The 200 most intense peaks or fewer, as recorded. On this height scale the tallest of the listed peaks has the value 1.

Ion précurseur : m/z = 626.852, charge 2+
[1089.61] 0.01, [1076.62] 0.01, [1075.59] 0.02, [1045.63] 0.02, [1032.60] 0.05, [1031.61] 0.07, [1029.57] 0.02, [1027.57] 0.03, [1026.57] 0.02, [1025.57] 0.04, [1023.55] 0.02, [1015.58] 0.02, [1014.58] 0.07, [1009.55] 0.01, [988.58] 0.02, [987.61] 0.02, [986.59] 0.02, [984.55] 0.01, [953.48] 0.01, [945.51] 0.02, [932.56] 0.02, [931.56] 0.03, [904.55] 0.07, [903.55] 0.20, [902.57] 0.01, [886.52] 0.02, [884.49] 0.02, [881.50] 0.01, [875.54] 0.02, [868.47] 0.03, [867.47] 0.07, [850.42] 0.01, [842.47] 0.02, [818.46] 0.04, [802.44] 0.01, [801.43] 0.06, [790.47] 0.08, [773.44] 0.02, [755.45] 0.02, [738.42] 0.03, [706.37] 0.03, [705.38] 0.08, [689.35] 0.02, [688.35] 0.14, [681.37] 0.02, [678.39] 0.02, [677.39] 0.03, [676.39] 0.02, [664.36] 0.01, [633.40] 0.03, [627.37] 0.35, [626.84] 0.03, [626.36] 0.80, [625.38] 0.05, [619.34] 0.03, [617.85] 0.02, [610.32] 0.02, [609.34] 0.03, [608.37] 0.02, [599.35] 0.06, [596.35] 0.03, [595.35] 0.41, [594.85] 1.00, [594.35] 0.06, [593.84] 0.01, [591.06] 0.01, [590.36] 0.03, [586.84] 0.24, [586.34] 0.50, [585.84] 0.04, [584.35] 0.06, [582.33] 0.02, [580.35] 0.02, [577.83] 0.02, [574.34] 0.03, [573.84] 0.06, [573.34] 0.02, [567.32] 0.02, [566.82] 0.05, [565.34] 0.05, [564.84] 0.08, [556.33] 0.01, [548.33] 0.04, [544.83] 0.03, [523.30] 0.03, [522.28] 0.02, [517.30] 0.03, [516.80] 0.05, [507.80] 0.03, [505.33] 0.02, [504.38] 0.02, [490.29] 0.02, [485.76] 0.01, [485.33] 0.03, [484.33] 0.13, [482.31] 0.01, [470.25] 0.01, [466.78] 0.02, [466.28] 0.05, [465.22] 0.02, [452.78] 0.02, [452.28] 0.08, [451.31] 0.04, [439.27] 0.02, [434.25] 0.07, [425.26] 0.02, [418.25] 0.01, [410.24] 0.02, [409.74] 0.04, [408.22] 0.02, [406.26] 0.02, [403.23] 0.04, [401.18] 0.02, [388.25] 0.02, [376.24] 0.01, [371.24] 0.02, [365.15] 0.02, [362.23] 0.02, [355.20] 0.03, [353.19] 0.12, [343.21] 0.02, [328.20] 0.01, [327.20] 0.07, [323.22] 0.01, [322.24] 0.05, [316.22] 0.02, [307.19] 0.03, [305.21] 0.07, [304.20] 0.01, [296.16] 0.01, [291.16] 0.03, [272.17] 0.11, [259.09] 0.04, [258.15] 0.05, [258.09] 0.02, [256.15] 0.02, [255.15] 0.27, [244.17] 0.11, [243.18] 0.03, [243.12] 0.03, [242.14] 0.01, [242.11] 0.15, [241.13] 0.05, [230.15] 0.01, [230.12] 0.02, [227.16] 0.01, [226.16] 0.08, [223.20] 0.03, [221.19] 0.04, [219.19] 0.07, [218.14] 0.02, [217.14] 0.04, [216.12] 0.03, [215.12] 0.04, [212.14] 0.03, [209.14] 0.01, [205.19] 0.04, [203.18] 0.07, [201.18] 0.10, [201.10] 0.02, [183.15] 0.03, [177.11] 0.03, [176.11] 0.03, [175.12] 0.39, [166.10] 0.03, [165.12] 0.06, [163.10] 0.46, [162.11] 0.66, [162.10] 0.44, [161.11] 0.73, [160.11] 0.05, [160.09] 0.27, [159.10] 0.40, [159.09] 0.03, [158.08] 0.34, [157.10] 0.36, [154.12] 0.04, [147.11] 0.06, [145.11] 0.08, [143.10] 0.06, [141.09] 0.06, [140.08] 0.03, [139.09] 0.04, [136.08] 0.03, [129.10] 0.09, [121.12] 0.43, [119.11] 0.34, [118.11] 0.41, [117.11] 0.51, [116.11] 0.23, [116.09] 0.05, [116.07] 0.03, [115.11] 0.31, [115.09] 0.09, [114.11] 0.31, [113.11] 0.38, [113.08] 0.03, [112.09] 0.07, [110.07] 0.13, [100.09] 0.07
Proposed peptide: (+304.21)-ERDIIM(+15.99)R
Probability correct: 0.90
Mods: an iTRAQ 8-plex tag on the N-terminus and oxidation on M6
Bond coverage: 6 of 6
Source protein: RNA helicase (PTTT1_LOCUS44432, A0A8J9X627)
Taxon: Phaeodactylum tricornutum
Matched peaks: {"175.12": "y1", "548.33": "y4", "434.25": "b1", "590.36": "b2", "705.38": "b3", "818.46": "b4", "409.74": "b4 2+", "931.56": "b5", "466.28": "b5 2+", "258.15": "y2-CH4SO", "371.24": "y3-CH4SO", "484.33": "y4-CH4SO", "599.35": "y5-CH4SO", "755.45": "y6-CH4SO", "573.34": "b2-NH3", "688.35": "b3-NH3", "801.43": "b4-NH3", "1014.58": "b6-CH4SO", "406.26": "a1", "677.39": "a3", "790.47": "a4", "903.55": "a5", "594.85": "parent-CH4SO 2+", "617.85": "parent-H2O 2+", "112.09": "immonium R-NH3", "305.21": "whole tag", "113.11": "reporter", "114.11": "reporter", "115.11": "reporter", "116.11": "reporter", "117.11": "reporter", "118.11": "reporter", "119.11": "reporter", "121.12": "reporter", "410.24": "b4 2+ isotope", "466.78": "b5 2+ isotope", "485.33": "y4-CH4SO isotope", "595.35": "parent-CH4SO 2+ isotope", "678.39": "a3 isotope", "689.35": "b3-NH3 isotope", "802.44": "b4-NH3 isotope", "904.55": "a5 isotope", "932.56": "b5 isotope", "1015.58": "b6-CH4SO isotope"}

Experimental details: Biological source: Phaeodactylum tricornutum. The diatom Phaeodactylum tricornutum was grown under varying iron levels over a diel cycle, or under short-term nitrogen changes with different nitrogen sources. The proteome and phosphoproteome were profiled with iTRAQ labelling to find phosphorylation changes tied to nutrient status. Protein digestion was performed with trypsin. Instrument: LTQ Orbitrap Velos.